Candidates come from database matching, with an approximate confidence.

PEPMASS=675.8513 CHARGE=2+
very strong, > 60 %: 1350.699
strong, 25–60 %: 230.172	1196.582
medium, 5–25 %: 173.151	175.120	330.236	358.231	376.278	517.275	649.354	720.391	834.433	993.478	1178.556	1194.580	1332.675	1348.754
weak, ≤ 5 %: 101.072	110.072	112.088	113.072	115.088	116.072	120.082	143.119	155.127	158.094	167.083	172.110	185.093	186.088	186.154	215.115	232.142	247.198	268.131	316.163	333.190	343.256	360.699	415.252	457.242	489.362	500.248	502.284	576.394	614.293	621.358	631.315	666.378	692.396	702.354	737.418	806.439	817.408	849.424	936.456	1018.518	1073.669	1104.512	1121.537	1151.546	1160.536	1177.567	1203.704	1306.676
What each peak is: 1350.699 parent; 230.172 whole tag; 834.433 b6; 993.478 y10; 175.120 y1; 720.391 b5; 358.231 b1; 517.275 y5; 649.354 b4; 330.236 a1; 500.248 y5-17; 158.094 y1-17; 502.284 b3; 112.088 imm. R-17; 120.082 imm. F; 415.252 b2; 232.142 y2; 806.439 a6; 702.354 y7; 614.293 y6-17; 936.456 y9; 215.115 y2-17; 621.358 a4; 849.424 y8; 316.163 y6^2; 692.396 a5; 631.315 y6; 1018.518 b8; 333.190 y3; 101.072 imm. Q; 817.408 b6-17
Leading candidate: [+229.1629]-QGSFANPSTGR (0.99)
Molecular formula: C54[13C]4H92N17[15N]O19; Theoretical neutral mass: 1349.6891 Da; Mass error: -0.8 ppm; Intensity explained: 66%; Bonds covered: 9 of 10; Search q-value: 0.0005; Measured neutral mass: 1349.688 Da

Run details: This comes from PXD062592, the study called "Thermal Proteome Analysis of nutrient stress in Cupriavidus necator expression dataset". The sample is from Cupriavidus necator H16. Sample details: strain: H16; material: cells. The proteins underwent trypsin digestion. Note that the instrument was Q Exactive. Charge deconvolution was applied to those fragments whose charge was readable.